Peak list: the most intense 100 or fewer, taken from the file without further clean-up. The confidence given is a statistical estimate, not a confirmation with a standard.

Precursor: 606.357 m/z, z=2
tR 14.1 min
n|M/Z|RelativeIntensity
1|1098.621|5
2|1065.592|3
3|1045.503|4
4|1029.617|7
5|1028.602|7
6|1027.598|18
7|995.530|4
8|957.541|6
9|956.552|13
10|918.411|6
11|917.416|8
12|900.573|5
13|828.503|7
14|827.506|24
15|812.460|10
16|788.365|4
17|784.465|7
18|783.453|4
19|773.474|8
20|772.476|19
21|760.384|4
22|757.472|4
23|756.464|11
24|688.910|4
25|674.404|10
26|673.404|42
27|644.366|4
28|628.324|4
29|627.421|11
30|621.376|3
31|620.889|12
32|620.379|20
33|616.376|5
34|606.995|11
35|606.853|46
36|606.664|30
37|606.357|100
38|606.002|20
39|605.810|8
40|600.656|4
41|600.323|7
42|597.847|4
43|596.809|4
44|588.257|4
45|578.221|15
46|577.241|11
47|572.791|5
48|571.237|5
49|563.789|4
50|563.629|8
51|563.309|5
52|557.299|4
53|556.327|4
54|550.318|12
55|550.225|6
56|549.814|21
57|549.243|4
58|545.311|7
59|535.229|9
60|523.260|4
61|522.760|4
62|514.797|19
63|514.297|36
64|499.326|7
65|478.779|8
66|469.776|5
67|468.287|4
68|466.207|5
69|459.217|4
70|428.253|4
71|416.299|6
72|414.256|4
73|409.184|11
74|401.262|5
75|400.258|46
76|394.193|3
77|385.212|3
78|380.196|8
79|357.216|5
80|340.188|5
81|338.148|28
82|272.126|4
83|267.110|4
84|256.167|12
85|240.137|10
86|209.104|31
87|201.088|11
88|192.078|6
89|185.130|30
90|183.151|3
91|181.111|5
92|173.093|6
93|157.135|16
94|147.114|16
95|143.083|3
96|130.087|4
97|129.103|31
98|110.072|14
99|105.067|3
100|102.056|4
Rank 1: LAAEAEKVPGVK
Confidence: firm, 99%
Elemental formula: C54H94N14O17
Share of listed intensity explained: 47%
Backbone bonds with an ion: 9 of 11
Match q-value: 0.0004
Source protein: Sporulation lipoprotein, YhcN/YlaJ family (SAMN02745219_00044, A0A1M6A7M8)
Order taken from the database: P9-V11
Peaks accounted for:
| m/z | ion |
|---|---|
| 606.357 | p^2 |
| 400.258 | y(4) |
| 514.297 | y(10)^2 |
| 129.103 | y(1)-H2O |
| 185.130 | b(2) |
| 827.506 | y(8) |
| 549.814 | y(11)^2 |
| 514.797 | y(10)^2 iso1 |
| 1027.598 | y(10) |
| 157.135 | a(2) |
| 147.114 | y(1) |
| 956.552 | y(9) |
| 256.167 | b(3) |
| 550.318 | y(11)^2 iso1 |
| 756.464 | y(7) |
| 627.421 | y(6) |
| 812.460 | b(8) |
| 478.779 | y(9)^2 |
| 784.465 | a(8) |
| 499.326 | y(5) |
| 828.503 | y(8) iso1 |
| 1028.602 | y(10) iso1 |
| 469.776 | y(9)-H2O^2 |
| 357.216 | a(4) |
| 401.262 | y(4) iso1 |
| 1098.621 | y(11) |
| 130.087 | y(1)-NH3 |
| 428.253 | internal-AEKV |
| 757.472 | y(7) iso1 |
| 414.256 | y(8)^2 |
| 102.056 | immonium E |
| 597.847 | p-NH3^2 |
| 272.126 | internal-AAE |
| 385.212 | b(4) |
| 1065.592 | b(11) |

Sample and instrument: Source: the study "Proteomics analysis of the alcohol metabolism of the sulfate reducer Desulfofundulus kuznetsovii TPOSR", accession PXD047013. organism=Desulfofundulus sp. TPOSR. Sample details: strain: TPOSR (DSM 110707); genome: GCF_011393055.1; material: cells; treatment: methanol (20 mM) as electron donor; time: mid-exponential phase. The enzyme used for digestion was trypsin. The instrument was Orbitrap Exploris 480, and the fragmentation method was HCD.